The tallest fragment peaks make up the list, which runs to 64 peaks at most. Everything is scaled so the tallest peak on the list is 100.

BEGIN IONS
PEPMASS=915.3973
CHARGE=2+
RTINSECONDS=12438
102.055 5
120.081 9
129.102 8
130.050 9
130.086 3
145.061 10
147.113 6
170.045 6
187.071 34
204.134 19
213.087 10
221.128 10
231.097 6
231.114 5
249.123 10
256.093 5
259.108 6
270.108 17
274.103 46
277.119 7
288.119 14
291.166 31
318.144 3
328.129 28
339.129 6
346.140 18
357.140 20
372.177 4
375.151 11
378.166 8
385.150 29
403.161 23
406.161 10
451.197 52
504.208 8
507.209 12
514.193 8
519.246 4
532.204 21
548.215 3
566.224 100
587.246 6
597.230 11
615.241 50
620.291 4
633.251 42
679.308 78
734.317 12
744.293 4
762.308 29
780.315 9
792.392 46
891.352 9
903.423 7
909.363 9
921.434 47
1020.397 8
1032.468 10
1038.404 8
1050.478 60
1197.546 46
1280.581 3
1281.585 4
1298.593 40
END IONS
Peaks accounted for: 147.113 is y(1) +K | 204.134 is y(2) +G | 291.166 is y(3) +S | 451.197 is y(4) +C(cam) | 566.224 is y(5) +D | 679.308 is y(6) +I | 792.392 is y(7) +I | 921.434 is y(8) +E | 1050.478 is y(9) +E | 1197.546 is y(10) +F | 1298.593 is y(11) +T | 259.108 is b(2) +(pyro)-QF | 346.140 is b(3) +S | 403.161 is b(4) +G | 532.204 is b(5) +E | 633.251 is b(6) +T | 780.315 is b(7) +F | 909.363 is b(8) +E | 1038.404 is b(9) +E | 129.102 is y(1)-H2O | 130.086 is y(1)-NH3 | 548.215 is y(5)-H2O | 903.423 is y(8)-H2O | 1032.468 is y(9)-H2O | 1280.581 is y(11)-H2O | 734.317 is y(13)-NH3++ | 328.129 is b(3)-H2O | 385.150 is b(4)-H2O | 514.193 is b(5)-H2O | 615.241 is b(6)-H2O | 762.308 is b(7)-H2O | 891.352 is b(8)-H2O | 1020.397 is b(9)-H2O | 231.114 is a(2) | 318.144 is a(3) | 504.208 is a(5) | 145.061 is int. SG | 187.071 is int. GE | 213.087 is int. ET-H2O | 221.128 is int. TF-CO | 231.097 is int. ET | 249.123 is int. TF | 256.093 is int. SGE-H2O | 270.108 is int. GET-H2O | 274.103 is int. SGE | 277.119 is int. FE | 288.119 is int. GET | 372.177 is int. EEI | 375.151 is int. SGET | 378.166 is int. ETF | 406.161 is int. FEE | 507.209 is int. ETFE | 519.246 is int. FEEI | 102.055 is imm. E | 120.081 is imm. F | 1281.585 is y(11)-H2O isotope
Assignment: (pyro)-QFSGETFEEIIDC(cam)SGK
Chance of being right: 0.99
Other possibilities: none close
Formula: C79H116N18O30S
Share of listed intensity explained: 94%
Backbone bonds with an ion: 14 of 15
Organism: Homo sapiens
Order not fixed by the main ion series: Q1-F2

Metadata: Sample: Homo sapiens. Proteins were proteolysed with trypsin. The experiment used HCD for fragmentation.